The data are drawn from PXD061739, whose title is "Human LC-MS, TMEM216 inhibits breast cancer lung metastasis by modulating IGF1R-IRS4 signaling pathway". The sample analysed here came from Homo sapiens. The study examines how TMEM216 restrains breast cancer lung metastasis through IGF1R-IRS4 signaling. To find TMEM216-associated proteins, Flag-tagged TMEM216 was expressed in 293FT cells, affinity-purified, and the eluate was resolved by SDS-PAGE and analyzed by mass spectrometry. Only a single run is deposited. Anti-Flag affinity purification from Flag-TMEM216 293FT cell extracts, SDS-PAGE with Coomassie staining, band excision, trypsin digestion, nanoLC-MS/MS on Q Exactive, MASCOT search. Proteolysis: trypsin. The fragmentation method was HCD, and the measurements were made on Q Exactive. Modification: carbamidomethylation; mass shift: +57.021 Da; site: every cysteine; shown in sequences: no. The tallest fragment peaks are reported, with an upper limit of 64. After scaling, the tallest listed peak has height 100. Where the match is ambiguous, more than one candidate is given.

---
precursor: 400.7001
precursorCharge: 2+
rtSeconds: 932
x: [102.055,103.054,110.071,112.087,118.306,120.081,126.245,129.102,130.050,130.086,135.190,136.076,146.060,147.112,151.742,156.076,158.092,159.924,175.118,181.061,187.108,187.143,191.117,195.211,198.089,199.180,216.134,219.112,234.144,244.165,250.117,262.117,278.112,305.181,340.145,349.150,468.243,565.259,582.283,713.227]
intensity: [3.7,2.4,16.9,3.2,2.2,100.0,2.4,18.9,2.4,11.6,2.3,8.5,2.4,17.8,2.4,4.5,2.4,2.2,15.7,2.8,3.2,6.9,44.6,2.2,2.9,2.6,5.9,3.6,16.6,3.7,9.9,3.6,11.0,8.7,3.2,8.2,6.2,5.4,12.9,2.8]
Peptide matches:
- AFNYASK - 99%
PTMs: none
Monoisotopic mass: 799.3865 Da
Precursor mass error: -1.0 ppm
Explained intensity: 75%
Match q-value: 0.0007
Species: Homo sapiens
Precursor neutral mass: 799.386 Da
Residues whose order the peaks leave open: A1-F2
Explained peaks: 120.081: imm F; 191.117: a2+; 129.102: y1-H2O+; 147.112: y1+; 234.144: y2+; 582.283: y5+; 130.086: y1-NH3+; 278.112: internal NY; 250.117: internal NY-CO; 305.181: y3+; 136.076: imm Y; 349.150: internal NYA; 468.243: y4+; 216.134: y2-H2O+; 565.259: y5-NH3+; 262.117: internal FN; 219.112: b2+